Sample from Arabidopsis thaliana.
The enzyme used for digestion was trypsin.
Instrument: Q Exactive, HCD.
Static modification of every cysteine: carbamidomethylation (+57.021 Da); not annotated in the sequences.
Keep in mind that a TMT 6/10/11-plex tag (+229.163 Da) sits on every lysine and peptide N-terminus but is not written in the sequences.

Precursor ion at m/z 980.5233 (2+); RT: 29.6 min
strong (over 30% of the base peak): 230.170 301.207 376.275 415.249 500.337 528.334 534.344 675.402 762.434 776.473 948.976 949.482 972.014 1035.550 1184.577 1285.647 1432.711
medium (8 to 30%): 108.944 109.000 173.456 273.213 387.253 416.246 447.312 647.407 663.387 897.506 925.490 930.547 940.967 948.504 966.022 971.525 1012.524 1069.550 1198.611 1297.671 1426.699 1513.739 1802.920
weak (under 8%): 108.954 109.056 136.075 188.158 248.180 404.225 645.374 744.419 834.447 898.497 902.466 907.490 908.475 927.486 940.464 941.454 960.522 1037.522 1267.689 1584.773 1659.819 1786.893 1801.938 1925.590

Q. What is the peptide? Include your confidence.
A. ANIFSYSGDLESAK
Confidence in the match: almost certain
Could also be: -

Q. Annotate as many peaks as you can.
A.
m/z 136.075: Imm-Y
m/z 230.170: cleaved tag
m/z 273.213: a1
m/z 301.207: b1
m/z 376.275: y1
m/z 387.253: a2
m/z 415.249: b2
m/z 447.312: y2
m/z 500.337: a3
m/z 528.334: b3
m/z 534.344: y3
m/z 645.374: y4-H2O
m/z 647.407: a4
m/z 663.387: y4
m/z 675.402: b4
m/z 744.419: b5-H2O
m/z 762.434: b5
m/z 776.473: y5
m/z 897.506: a6
m/z 907.490: b6-H2O
m/z 908.475: b6-NH3
m/z 925.490: b6
m/z 971.525: prec-H2O^2+
m/z 972.014: prec-NH3^2+
m/z 1012.524: b7
m/z 1035.550: y8
m/z 1069.550: b8
m/z 1184.577: b9
m/z 1198.611: y9
m/z 1285.647: y10
m/z 1297.671: b10
m/z 1426.699: b11
m/z 1432.711: y11
m/z 1513.739: b12
m/z 1584.773: b13

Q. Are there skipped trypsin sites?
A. Count: 0.

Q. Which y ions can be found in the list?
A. y1, y2, y3, y4, y5, y8, y9, y10 and y11.

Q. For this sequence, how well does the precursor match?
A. With a calculated m/z of 980.5250, the error comes to -1.8 ppm.